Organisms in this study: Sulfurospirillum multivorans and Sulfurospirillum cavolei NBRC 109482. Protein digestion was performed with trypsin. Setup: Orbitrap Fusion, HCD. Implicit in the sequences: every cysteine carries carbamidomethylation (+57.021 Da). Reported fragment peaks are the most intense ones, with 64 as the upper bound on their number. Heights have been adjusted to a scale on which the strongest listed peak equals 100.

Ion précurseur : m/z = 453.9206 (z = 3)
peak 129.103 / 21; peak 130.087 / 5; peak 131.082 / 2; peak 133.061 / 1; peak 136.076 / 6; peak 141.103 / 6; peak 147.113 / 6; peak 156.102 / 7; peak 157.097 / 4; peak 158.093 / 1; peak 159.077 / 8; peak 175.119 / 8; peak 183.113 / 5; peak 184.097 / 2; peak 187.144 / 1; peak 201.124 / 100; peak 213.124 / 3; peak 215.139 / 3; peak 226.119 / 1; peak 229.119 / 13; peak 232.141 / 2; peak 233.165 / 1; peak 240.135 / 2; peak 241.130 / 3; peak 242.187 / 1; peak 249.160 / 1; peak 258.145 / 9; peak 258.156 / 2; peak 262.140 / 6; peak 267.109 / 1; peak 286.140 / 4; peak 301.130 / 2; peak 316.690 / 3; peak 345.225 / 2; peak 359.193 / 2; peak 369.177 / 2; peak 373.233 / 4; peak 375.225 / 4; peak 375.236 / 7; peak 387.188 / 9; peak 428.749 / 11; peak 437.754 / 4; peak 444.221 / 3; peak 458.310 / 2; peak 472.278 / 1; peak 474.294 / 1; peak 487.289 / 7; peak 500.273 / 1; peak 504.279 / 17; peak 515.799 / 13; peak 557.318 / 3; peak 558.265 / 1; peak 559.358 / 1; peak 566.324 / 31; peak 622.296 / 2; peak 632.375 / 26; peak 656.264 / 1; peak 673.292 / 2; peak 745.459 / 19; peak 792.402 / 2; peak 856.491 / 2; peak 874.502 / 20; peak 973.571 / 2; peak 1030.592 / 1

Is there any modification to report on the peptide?
No, none to report.

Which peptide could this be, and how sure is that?
  DITGVEIKESLR: 99%

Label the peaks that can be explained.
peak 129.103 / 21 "int GV-CO"; peak 130.087 / 5 "?"; peak 131.082 / 2 "int TG-CO"; peak 133.061 / 1 "?"; peak 136.076 / 6 "?"; peak 141.103 / 6 "?"; peak 147.113 / 6 "?"; peak 156.102 / 7 "?"; peak 157.097 / 4 "int GV"; peak 158.093 / 1 "y(1)-NH3+"; peak 159.077 / 8 "int TG"; peak 175.119 / 8 "y(1)+"; peak 183.113 / 5 "?"; peak 184.097 / 2 "?"; peak 187.144 / 1 "int IT-CO"; peak 201.124 / 100 "a(2)+"; peak 213.124 / 3 "?"; peak 215.139 / 3 "int IT"; peak 226.119 / 1 "?"; peak 229.119 / 13 "b(2)+"; peak 232.141 / 2 "?"; peak 233.165 / 1 "?"; peak 240.135 / 2 "int KE-H2O"; peak 241.130 / 3 "?"; peak 242.187 / 1 "int IK"; peak 249.160 / 1 "?"; peak 258.145 / 9 "int KE"; peak 258.156 / 2 "?"; peak 262.140 / 6 "?"; peak 267.109 / 1 "?"; peak 286.140 / 4 "int GVE"; peak 301.130 / 2 "?"; peak 316.690 / 3 "y(5)++"; peak 345.225 / 2 "?"; peak 359.193 / 2 "a(4)+"; peak 369.177 / 2 "b(4)-H2O+"; peak 373.233 / 4 "y(6)++"; peak 375.225 / 4 "?"; peak 375.236 / 7 "y(3)+"; peak 387.188 / 9 "b(4)+"; peak 428.749 / 11 "?"; peak 437.754 / 4 "y(7)++"; peak 444.221 / 3 "?"; peak 458.310 / 2 "?"; peak 472.278 / 1 "?"; peak 474.294 / 1 "?"; peak 487.289 / 7 "y(8)++"; peak 500.273 / 1 "int EIKE"; peak 504.279 / 17 "y(4)+"; peak 515.799 / 13 "y(9)++"; peak 557.318 / 3 "y(10)-H2O++"; peak 558.265 / 1 "?"; peak 559.358 / 1 "?"; peak 566.324 / 31 "y(10)++"; peak 622.296 / 2 "?"; peak 632.375 / 26 "y(5)+"; peak 656.264 / 1 "?"; peak 673.292 / 2 "?"; peak 745.459 / 19 "y(6)+"; peak 792.402 / 2 "?"; peak 856.491 / 2 "?"; peak 874.502 / 20 "y(7)+"; peak 973.571 / 2 "y(8)+"; peak 1030.592 / 1 "y(9)+"

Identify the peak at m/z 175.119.
Ion y(1)+ is the peak at m/z 175.119: the last residue (R), charge 1+.

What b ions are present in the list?
b2 and b4.

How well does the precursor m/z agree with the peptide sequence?
Compared with the calculated m/z (453.9208), the error amounts to -0.4 ppm.

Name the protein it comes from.
Hydrogenase-4 component G, large subunit (hyfG, A0AA86ANG5, Sulfurospirillum multivorans), residues 342 to 353.